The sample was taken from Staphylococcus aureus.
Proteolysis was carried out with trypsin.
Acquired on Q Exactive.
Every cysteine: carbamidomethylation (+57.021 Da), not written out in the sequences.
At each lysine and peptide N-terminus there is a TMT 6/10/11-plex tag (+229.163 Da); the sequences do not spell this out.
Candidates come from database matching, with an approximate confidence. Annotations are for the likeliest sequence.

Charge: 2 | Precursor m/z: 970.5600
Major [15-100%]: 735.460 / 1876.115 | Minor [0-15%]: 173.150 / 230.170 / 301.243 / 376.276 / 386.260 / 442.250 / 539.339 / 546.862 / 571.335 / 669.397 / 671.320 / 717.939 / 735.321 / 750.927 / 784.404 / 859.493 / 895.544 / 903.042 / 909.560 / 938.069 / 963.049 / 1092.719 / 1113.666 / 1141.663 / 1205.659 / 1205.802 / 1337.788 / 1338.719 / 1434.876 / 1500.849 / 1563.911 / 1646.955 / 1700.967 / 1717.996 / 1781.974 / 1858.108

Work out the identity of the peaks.
- 376.276: y1 +K
- 539.339: y2 +Y
- 735.460: y4 +PV
- 1092.719: y5 +K
- 546.862: y5++
- 1205.802: y6 +I
- 1434.876: y8 +ND
- 717.939: y8++
- 1563.911: y9 +E
- 735.321: b4
- 1205.659: b6 +IK
- 442.250: b2-CH4SO
- 671.320: b4-CH4SO
- 784.404: b5-CH4SO
- 1141.663: b6-CH4SO
- 1337.788: b8-CH4SO
- 1500.849: b9-CH4SO
- 230.170: intact tag

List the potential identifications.
#1 M(ox)ENDIKPVYK (prob. 0.99)

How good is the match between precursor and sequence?
The error is -0.1 ppm relative to the theoretical m/z of 970.5601.

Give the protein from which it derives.
Carbamoyl phosphate synthase large chain (carB, P63739), residues 511 to 520.